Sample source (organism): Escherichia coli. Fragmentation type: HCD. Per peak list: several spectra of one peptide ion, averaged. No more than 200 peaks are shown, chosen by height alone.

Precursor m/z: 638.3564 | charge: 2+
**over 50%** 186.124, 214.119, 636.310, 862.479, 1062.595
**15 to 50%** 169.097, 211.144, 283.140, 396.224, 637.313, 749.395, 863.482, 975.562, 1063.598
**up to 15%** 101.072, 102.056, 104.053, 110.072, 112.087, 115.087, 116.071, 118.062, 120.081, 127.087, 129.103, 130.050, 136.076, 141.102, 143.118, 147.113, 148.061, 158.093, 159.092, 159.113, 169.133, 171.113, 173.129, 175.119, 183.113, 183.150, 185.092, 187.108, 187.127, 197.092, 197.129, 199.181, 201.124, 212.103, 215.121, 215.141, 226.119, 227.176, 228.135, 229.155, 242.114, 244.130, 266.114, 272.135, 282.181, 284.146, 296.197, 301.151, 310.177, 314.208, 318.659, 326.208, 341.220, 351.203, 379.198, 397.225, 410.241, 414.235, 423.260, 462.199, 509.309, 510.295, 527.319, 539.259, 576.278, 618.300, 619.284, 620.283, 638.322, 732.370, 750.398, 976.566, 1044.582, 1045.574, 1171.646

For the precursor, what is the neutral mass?
The value is 1274.698 Da, the product of (m/z − 1.00728) and 2.

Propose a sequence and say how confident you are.
1. NVSIIIPSYNR: 99%

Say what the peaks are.
186.124 a(2) | 636.310 y(5) | 1062.595 y(9) | 862.479 y(7) | 214.119 b(2) | 283.140 b(3)-H2O | 749.395 y(6) | 1063.598 y(9) 13C | 396.224 b(4)-H2O | 863.482 y(7) 13C | 975.562 y(8) | 637.313 y(5) 13C | 211.144 internal-IP | 169.097 internal-VS-H2O | 175.119 y(1) | 201.124 internal-SI | 750.398 y(6) 13C | 301.151 b(3) | 619.284 y(5)-NH3 | 314.208 internal-SII | 638.322 y(5) 13C2 | 173.129 internal-SI-CO | 183.150 internal-IP-CO | 414.235 b(4) | 136.076 Imm-Y | 976.566 y(8) 13C | 527.319 b(5) | 187.127 a(2) 13C | 187.108 internal-VS | 197.092 b(2)-NH3 | 159.113 internal-VS-CO | 397.225 b(4)-H2O 13C | 227.176 internal-II | 199.181 internal-II-CO | 539.259 y(4) | 284.146 b(3)-H2O 13C | 318.659 y(5)^2 | 509.309 b(5)-H2O | 732.370 y(6)-NH3 | 620.283 y(5)-NH3 13C | 215.121 b(2) 13C | 618.300 y(5)-H2O | 510.295 b(5)-NH3 | 296.197 internal-SII-H2O | 183.113 internal-SI-H2O | 158.093 y(1)-NH3 | 1044.582 y(9)-H2O | 1045.574 y(9)-H2O 13C | 272.135 y(2)-NH3 | 185.092 internal-PS | 112.087 Imm-R-NH3 | 462.199 internal-PSYN

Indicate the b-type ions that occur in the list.
b2, b3, b4 and b5.

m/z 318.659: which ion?
m/z 318.659: y(5)^2, the last 5 residues (PSYNR), charge 2+.

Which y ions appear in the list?
y1, y4, y5, y6, y7, y8 and y9.